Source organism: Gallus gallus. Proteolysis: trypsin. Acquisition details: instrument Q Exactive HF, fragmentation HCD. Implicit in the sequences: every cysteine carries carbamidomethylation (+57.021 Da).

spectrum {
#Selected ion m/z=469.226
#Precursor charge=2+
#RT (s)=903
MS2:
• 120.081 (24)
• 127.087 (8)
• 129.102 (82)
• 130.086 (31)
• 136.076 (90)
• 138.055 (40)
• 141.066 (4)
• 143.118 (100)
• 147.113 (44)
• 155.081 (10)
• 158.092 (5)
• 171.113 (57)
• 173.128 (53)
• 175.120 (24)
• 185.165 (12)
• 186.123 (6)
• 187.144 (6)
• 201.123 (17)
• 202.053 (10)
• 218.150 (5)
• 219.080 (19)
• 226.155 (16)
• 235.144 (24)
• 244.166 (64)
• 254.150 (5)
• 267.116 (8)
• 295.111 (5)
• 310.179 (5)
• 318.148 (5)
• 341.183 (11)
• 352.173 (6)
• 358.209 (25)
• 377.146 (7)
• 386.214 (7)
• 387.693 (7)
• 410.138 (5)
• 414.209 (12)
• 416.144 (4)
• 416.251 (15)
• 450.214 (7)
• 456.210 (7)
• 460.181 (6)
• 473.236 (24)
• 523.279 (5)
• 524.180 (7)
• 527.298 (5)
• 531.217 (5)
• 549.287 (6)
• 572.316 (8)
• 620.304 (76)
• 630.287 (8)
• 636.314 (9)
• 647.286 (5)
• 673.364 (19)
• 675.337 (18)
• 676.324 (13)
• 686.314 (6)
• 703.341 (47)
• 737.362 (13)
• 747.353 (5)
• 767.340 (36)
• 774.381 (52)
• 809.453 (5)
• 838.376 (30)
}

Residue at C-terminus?
K = lysine.

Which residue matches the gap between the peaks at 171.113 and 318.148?
Delta = 147.035; match: methionine (M) with oxidation (residue mass 147.035).

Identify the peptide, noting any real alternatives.
VAM[+15.9949]FDNPK [99%]

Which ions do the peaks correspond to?
147.113 (y1), 244.166 (y2), 358.209 (y3), 473.236 (y4), 620.304 (y5), 767.340 (y6), 838.376 (y7), 171.113 (b2), 318.148 (b3), 129.102 (y1-H2O), 130.086 (y1-NH3), 226.155 (y2-H2O), 341.183 (y3-NH3), 456.210 (y4-NH3), 703.341 (y6-CH4SO), 774.381 (y7-CH4SO), 254.150 (b3-CH4SO), 630.287 (b6-CH4SO), 143.118 (a2), 219.080 (internal-AM[+15.9949]), 267.116 (internal-M[+15.9949]F-CO), 295.111 (internal-M[+15.9949]F), 377.146 (internal-FDN), 410.138 (internal-M[+15.9949]FD), 524.180 (internal-M[+15.9949]FDN), 120.081 (imm(F))

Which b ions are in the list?
b2 and b3.

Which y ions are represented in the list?
y1, y2, y3, y4, y5, y6 and y7.